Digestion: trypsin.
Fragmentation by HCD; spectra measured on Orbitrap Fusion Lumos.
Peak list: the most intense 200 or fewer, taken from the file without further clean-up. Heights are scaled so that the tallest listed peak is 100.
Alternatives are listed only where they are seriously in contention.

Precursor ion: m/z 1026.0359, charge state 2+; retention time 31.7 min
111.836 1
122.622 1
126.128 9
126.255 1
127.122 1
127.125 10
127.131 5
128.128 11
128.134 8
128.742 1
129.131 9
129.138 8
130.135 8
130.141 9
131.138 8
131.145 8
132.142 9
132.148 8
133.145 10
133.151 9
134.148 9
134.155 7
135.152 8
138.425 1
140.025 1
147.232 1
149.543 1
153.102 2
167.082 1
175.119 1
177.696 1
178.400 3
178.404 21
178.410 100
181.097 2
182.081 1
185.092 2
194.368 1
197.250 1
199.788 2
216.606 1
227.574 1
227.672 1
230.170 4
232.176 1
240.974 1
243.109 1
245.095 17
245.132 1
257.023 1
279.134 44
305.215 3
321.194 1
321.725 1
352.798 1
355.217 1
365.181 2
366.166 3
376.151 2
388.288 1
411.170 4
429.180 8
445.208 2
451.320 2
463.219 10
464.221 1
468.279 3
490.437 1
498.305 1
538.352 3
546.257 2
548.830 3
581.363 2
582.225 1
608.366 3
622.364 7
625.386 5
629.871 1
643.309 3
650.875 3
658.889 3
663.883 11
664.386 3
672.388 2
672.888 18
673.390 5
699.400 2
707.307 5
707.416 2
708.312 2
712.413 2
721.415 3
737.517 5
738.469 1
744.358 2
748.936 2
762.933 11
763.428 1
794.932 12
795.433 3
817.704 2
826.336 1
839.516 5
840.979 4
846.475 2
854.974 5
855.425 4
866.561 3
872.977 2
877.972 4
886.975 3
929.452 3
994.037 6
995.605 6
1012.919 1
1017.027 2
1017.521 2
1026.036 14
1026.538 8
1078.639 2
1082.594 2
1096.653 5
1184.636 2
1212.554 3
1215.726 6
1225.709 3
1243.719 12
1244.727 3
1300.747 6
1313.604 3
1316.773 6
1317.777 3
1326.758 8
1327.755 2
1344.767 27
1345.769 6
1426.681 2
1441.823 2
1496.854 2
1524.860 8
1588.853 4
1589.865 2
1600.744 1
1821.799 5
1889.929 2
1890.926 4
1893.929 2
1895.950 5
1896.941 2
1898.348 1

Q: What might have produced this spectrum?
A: (+304.21)-K(+304.21)EETFTPM(+15.99)PSPY (confident)

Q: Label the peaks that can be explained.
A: 126.13 is reporter | 127.12 is reporter | 127.13 is reporter | 127.13 is reporter | 128.13 is reporter | 128.13 is reporter | 129.13 is reporter | 129.14 is reporter | 130.14 is reporter | 130.14 is reporter | 131.14 is reporter | 131.15 is reporter | 132.14 is reporter | 132.15 is reporter | 133.15 is reporter | 133.15 is reporter | 134.15 is reporter | 134.16 is reporter | 135.15 is reporter | 182.08 is y1 | 279.13 is y2 | 305.22 is intact tag | 366.17 is y3 | 429.18 is internal PM(+15.99)PS | 445.21 is y4-H2O | 463.22 is y4 | 464.22 is y4 M+1 | 546.26 is y5-CH4SO | 643.31 is y6-CH4SO | 663.88 is b6-H2O++ | 664.39 is b6-H2O++ M+1 | 672.89 is b6++ | 673.39 is b6++ M+1 | 707.31 is y6 | 708.31 is y6 M+1 | 712.41 is b7-H2O++ | 721.42 is b7++ | 737.52 is b1 | 744.36 is y7-CH4SO | 794.93 is b8++ | 795.43 is b8++ M+1 | 866.56 is b2 | 877.97 is b10-H2O++ | 886.98 is b10++ | 994.04 is precursor-CH4SO++ | 995.61 is b3 | 1017.03 is precursor-H2O++ | 1017.52 is precursor-H2O++ M+1 | 1026.04 is precursor++ | 1026.54 is precursor++ M+1 | 1078.64 is b4-H2O | 1096.65 is b4 | 1215.73 is a5 | 1225.71 is b5-H2O | 1243.72 is b5 | 1244.73 is b5 M+1 | 1316.77 is a6 | 1317.78 is a6 M+1 | 1326.76 is b6-H2O | 1327.76 is b6-H2O M+1 | 1344.77 is b6 | 1345.77 is b6 M+1 | 1441.82 is b7 | 1524.86 is b8-CH4SO | 1588.85 is b8 | 1589.87 is b8 M+1